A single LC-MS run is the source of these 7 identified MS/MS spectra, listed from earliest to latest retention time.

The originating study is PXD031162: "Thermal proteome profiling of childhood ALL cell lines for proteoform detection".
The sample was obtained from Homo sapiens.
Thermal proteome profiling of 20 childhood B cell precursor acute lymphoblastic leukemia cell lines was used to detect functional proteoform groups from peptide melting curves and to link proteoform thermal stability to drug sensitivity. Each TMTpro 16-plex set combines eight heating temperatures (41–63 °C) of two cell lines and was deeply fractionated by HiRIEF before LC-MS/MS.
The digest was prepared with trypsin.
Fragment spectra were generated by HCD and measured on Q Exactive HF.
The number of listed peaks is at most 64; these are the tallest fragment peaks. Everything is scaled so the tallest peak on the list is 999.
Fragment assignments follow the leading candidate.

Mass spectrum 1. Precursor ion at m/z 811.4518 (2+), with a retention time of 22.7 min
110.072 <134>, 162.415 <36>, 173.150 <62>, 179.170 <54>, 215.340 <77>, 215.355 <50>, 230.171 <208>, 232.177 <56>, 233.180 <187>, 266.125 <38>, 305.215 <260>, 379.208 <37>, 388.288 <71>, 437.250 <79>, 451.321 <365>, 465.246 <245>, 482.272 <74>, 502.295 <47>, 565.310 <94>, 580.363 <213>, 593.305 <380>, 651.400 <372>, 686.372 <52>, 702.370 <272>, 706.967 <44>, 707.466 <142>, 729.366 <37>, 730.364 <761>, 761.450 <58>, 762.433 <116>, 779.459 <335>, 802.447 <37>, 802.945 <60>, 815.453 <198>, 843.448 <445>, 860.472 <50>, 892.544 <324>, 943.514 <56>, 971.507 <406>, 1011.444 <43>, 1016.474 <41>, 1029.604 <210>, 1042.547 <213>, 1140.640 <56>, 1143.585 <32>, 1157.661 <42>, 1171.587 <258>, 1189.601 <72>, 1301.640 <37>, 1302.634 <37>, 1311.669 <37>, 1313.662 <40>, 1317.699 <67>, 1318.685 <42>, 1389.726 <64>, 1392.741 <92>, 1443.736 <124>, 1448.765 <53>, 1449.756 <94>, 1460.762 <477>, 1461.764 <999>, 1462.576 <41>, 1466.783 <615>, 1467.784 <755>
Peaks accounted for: 451.321 (y1 +K[+304.2071]), 580.363 (y2 +E), 651.400 (y3 +A), 779.459 (y4 +Q), 892.544 (y5 +L), 1029.604 (y6 +H), 1157.661 (y7 +Q), 465.246 (b1 +[+304.2071]-C[+57.0215]), 593.305 (b2 +Q), 730.364 (b3 +H), 843.448 (b4 +L), 971.507 (b5 +Q), 1042.547 (b6 +A), 1171.587 (b7 +E), 761.450 (y4-H2O), 762.433 (y4-NH3), 1140.640 (y7-NH3), 437.250 (a1), 565.310 (a2), 702.370 (a3), 815.453 (a4), 943.514 (a5), 1143.585 (a7), 802.447 (precursor-H2O++), 802.945 (precursor-NH3++), 266.125 (internal QH), 379.208 (internal QHL), 110.072 (imm H), 305.215 (tag ion)
Ranked matches:
  [+304.2071]-C[+57.0215]QHLQAEK[+304.2071] | 99%

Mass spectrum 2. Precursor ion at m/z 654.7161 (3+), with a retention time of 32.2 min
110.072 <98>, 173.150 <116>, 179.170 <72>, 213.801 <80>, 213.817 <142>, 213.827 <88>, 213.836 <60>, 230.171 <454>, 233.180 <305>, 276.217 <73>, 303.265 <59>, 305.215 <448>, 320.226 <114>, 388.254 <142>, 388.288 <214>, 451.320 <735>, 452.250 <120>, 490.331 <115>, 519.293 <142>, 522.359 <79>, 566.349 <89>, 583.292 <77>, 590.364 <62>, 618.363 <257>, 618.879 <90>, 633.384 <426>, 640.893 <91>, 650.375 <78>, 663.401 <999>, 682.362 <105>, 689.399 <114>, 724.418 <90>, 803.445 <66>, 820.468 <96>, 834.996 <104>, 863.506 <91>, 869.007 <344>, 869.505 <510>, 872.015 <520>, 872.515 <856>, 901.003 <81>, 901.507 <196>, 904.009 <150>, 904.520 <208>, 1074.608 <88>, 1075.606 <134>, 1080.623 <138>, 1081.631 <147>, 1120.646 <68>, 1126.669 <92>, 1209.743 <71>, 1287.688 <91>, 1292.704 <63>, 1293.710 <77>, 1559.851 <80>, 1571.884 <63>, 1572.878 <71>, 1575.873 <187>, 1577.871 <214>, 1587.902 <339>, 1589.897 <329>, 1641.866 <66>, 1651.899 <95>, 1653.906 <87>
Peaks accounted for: 451.320 (y1 +K[+304.2071]), 566.349 (y2 +D), 663.401 (y3 +P), 1209.743 (y5 +NK[+304.2071]), 640.893 (y6++ +A), 452.250 (b1 +[+304.2071]-M[+15.9949]), 583.292 (b2 +M), 682.362 (b3 +V), 650.375 (b6++ +ANK[+304.2071]), 519.293 (b2-CH4SO), 618.363 (b3-CH4SO), 689.399 (b4-CH4SO), 803.445 (b5-CH4SO), 633.384 (precursor-CH4SO+++), 305.215 (tag ion)
Ranked matches:
  [+304.2071]-M[+15.9949]MVANK[+304.2071]PDK[+304.2071] | 98%

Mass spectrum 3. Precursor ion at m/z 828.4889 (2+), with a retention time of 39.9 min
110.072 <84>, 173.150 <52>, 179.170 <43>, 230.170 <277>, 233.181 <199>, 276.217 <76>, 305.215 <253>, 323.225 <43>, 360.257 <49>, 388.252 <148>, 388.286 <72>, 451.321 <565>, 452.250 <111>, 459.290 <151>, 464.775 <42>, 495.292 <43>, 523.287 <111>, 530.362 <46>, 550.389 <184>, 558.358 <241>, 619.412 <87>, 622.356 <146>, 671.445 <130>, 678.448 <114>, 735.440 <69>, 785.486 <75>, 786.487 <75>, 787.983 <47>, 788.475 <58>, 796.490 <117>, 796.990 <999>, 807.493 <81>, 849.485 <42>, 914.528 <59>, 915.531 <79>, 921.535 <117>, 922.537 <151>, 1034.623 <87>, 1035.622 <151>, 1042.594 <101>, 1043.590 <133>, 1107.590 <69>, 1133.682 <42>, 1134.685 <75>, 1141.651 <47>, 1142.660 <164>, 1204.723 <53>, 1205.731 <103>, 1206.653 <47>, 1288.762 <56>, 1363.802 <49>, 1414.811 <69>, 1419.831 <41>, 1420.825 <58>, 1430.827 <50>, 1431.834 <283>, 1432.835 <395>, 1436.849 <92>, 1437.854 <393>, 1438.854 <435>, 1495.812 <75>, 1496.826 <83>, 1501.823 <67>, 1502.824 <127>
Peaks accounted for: 451.321 (y1 +K[+304.2071]), 550.389 (y2 +V), 678.448 (y3 +Q), 807.493 (y4 +E), 921.535 (y5 +N), 1034.623 (y6 +L), 1133.682 (y7 +V), 1204.723 (y8 +A), 452.250 (b1 +[+304.2071]-M[+15.9949]), 523.287 (b2 +A), 622.356 (b3 +V), 735.440 (b4 +L), 849.485 (b5 +N), 459.290 (b2-CH4SO), 558.358 (b3-CH4SO), 671.445 (b4-CH4SO), 785.486 (b5-CH4SO), 914.528 (b6-CH4SO), 1141.651 (b8-CH4SO), 495.292 (a2), 796.490 (precursor-CH4SO++), 305.215 (tag ion), 786.487 (b5-CH4SO M+1)
Ranked matches:
  [+304.2071]-M[+15.9949]AVLNEQVK[+304.2071] | 99%

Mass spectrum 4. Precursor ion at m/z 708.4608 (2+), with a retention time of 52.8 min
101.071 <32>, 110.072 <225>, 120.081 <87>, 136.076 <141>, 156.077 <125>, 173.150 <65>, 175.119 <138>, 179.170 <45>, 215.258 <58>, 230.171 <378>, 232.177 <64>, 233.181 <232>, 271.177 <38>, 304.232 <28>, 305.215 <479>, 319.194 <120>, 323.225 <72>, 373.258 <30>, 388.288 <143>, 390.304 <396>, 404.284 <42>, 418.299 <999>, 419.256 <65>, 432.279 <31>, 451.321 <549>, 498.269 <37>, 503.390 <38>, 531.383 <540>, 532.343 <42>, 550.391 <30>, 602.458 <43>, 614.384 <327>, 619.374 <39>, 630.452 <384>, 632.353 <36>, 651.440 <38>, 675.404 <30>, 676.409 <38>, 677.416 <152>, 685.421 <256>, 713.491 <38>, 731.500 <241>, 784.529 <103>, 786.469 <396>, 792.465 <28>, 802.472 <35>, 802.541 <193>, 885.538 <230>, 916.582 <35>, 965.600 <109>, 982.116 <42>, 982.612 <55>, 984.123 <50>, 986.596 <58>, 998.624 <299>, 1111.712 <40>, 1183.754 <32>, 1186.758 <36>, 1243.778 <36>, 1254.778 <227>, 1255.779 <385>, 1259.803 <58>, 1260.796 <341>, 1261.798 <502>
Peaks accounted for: 451.321 (y1 +K[+304.2071]), 614.384 (y2 +Y), 685.421 (y3 +A), 786.469 (y4 +T), 885.538 (y5 +V), 998.624 (y6 +I), 418.299 (b1 +[+304.2071]-I), 531.383 (b2 +I), 630.452 (b3 +V), 731.500 (b4 +T), 802.541 (b5 +A), 965.600 (b6 +Y), 713.491 (b4-H2O), 784.529 (b5-H2O), 390.304 (a1), 503.390 (a2), 602.458 (a3), 136.076 (imm Y), 305.215 (tag ion)
Ranked matches:
  [+304.2071]-IIVTAYK[+304.2071] | 99%

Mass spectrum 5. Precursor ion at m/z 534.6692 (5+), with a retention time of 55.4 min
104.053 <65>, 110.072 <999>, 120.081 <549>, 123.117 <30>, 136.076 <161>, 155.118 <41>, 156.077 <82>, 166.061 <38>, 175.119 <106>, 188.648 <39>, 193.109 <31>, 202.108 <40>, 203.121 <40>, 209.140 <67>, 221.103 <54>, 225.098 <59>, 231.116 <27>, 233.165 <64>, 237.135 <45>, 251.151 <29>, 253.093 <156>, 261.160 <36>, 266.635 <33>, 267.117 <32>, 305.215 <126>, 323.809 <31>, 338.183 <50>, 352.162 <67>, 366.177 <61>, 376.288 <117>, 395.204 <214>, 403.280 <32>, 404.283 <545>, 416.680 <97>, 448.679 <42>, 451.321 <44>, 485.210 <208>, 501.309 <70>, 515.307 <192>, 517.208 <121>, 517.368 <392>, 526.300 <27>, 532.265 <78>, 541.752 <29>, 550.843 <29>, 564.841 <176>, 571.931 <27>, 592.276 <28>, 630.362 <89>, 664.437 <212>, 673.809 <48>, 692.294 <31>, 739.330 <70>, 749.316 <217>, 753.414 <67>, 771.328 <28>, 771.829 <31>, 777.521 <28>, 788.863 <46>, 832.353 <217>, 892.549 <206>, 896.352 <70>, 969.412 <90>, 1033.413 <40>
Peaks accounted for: 175.119 (y1 +R), 338.183 (y2 +Y), 395.204 (y3 +G), 532.265 (y4 +H), 266.635 (y4++), 692.294 (y5 +C[+57.0215]), 749.316 (y6 +G), 896.352 (y7 +M[+15.9949]), 448.679 (y7++), 1033.413 (y8 +H), 517.208 (y8++), 771.328 (y12++), 404.283 (b1 +[+304.2071]-V), 517.368 (b2 +L), 664.437 (b3 +F), 777.521 (b4 +L), 892.549 (b5 +D), 515.307 (b6++ +H), 564.841 (b7++ +V), 630.362 (b8++ +M), 832.353 (y7-CH4SO), 416.680 (y7-CH4SO++), 969.412 (y8-CH4SO), 485.210 (y8-CH4SO++), 739.330 (y12-CH4SO++), 753.414 (b10-H2O++), 376.288 (a1), 203.121 (internal VM-CO), 209.140 (internal HV-CO), 225.098 (internal DH-CO), 231.116 (internal VM), 233.165 (internal LF-CO), 237.135 (internal HV), 251.151 (internal IH), 253.093 (internal DH), 261.160 (internal LF), 352.162 (internal DHV), 366.177 (internal LDH), 104.053 (imm M), 110.072 (imm H), 120.081 (imm F), 136.076 (imm Y), 305.215 (tag ion), 771.829 (y12++ M+1)
Ranked matches:
  [+304.2071]-VLFLDHVMYTIHM[+15.9949]GC[+57.0215]HGYR | 99%

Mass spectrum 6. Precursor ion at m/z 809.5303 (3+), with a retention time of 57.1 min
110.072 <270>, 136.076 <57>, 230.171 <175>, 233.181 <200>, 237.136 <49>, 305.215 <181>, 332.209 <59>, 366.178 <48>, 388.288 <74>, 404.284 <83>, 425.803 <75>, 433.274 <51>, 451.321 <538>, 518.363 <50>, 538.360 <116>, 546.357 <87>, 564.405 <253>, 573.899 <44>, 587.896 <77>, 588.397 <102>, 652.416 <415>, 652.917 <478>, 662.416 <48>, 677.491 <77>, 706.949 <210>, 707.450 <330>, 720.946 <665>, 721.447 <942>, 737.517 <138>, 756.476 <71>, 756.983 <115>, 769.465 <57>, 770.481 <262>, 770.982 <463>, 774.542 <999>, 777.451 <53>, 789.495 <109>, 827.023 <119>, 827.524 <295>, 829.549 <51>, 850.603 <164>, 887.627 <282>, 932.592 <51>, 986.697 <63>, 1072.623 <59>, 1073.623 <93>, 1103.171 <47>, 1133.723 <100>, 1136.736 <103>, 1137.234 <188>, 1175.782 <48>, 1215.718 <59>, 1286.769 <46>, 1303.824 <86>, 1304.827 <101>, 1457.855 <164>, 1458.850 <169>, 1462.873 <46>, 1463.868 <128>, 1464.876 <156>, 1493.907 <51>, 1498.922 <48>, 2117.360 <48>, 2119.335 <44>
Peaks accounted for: 451.321 (y1 +K[+304.2071]), 564.405 (y2 +L), 677.491 (y3 +L), 774.542 (y4 +P), 887.627 (y5 +L), 986.697 (y6 +V), 737.517 (b1 +[+304.2071]-K[+304.2071]), 850.603 (b2 +L), 425.803 (b2++), 538.360 (b4++ +PQ), 587.896 (b5++ +V), 1303.824 (b6 +E), 652.416 (b6++), 720.946 (b7++ +H), 770.481 (b8++ +V), 827.023 (b9++ +L), 237.136 (internal HV), 366.178 (internal VEH), 110.072 (imm H), 305.215 (tag ion), 588.397 (b5++ M+1), 652.917 (b6++ M+1), 721.447 (b7++ M+1), 770.982 (b8++ M+1), 1304.827 (b6 M+1)
Ranked matches:
  [+304.2071]-K[+304.2071]LPQVEHVLPLLK[+304.2071] | 99%

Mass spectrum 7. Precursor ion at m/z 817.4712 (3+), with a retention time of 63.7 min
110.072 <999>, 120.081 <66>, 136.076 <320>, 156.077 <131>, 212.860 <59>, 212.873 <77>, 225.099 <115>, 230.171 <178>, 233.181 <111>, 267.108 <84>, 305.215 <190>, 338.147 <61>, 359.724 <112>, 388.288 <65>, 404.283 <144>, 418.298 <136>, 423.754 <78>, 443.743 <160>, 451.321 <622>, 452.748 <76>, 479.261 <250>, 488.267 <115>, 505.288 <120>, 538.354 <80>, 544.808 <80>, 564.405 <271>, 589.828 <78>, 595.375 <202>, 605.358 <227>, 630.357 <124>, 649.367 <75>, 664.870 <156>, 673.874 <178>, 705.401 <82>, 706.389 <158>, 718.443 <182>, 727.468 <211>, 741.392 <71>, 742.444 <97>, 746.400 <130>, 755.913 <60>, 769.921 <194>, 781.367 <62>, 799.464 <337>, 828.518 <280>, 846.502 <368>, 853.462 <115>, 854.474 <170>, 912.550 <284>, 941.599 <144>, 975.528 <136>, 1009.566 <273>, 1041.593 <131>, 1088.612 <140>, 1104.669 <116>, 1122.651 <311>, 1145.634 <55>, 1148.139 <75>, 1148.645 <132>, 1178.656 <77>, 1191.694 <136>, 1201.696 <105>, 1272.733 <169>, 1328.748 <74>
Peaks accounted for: 451.321 (y1 +K[+304.2071]), 564.405 (y2 +I), 727.468 (y3 +Y), 828.518 (y4 +T), 941.599 (y5 +L), 1104.669 (y6 +Y), 1191.694 (y7 +S), 1328.748 (y8 +H), 404.283 (b1 +[+304.2071]-V), 605.358 (b3 +SN), 718.443 (b4 +L), 846.502 (b5 +Q), 1009.566 (b6 +Y), 1122.651 (b7 +L), 630.357 (b8++ +H), 673.874 (b9++ +S), 746.400 (b10-H2O++), 853.462 (b12-H2O++), 225.099 (internal HS), 110.072 (imm H), 136.076 (imm Y), 305.215 (tag ion)
Ranked matches:
  [+304.2071]-VSNLQYLHSYLTYIK[+304.2071] | 99%